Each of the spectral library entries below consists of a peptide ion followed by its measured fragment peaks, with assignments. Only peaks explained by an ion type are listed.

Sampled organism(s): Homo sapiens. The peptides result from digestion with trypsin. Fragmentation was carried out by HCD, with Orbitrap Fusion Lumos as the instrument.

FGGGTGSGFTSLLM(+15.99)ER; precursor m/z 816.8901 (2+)
175.119 391 [y1+]; 205.097 176 [b2+]; 216.098 241 [int GGT]; 304.162 200 [y2+]; 402.177 244 [b5-H2O+]
451.197 364 [y3+]; 546.232 194 [b7-H2O+]; 564.282 411 [y4+]; 603.253 200 [b8-H2O+]; 677.363 281 [y5+]
700.399 195 [y6-CH4SO+]; 764.397 567 [y6+]; 801.446 238 [y7-CH4SO+]; 807.882 293 [precursor-H2O++]; 808.388 326 [precursor-H2O++ isotope]
865.445 888 [y7+]; 948.514 205 [y8-CH4SO+]; 1005.537 382 [y9-CH4SO+]; 1012.509 349 [y8+]; 1069.532 793 [y9+]
1092.574 232 [y10-CH4SO+]; 1149.589 438 [y11-CH4SO+]; 1156.570 461 [y10+]; 1213.588 999 [y11+]; 1314.639 156 [y12+]
Certainty: very strong

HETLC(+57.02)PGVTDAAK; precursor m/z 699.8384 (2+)
129.102 156 [y1-H2O+]; 130.086 98 [y1-NH3+]; 133.043 47 [C(cam) immonium]; 147.113 176 [y1+]; 155.081 46 [int PG]
217.082 39 [int TD]; 218.150 159 [y2+]; 239.114 326 [a2+]; 249.098 218 [b2-H2O+]; 267.109 999 [b2+]
288.119 48 [int TDA]; 289.187 187 [y3+]; 350.146 53 [b3-H2O+]; 355.198 44 [int PGVT]; 368.157 192 [b3+]
398.176 69 [b7++]; 404.214 100 [y4+]; 447.711 86 [b8++]; 463.230 73 [b4-H2O+]; 470.225 189 [int PGVTD]
481.241 127 [b4+]; 505.262 214 [y5+]; 541.261 44 [int PGVTDA]; 604.330 43 [y6+]; 613.277 79 [a5+]
623.261 57 [b5-H2O+]; 641.271 402 [b5+]; 661.351 76 [y7+]; 690.832 219 [precursor-H2O++]; 740.394 64 [y8-H2O+]
758.404 885 [y8+]; 795.345 152 [b7+]; 866.419 43 [a8+]; 894.413 111 [b8+]; 900.422 39 [y9-H2O+]
918.435 331 [y9+]; 1031.518 194 [y10+]; 1092.479 40 [b10-H2O+]; 1110.488 134 [b10+]; 1114.554 68 [y11-H2O+]
1132.566 702 [y11+]; 1181.524 76 [b11+]; 1243.599 58 [y12-H2O+]; 1252.561 86 [b12+]; 1261.608 282 [y12+]
Certainty: very strong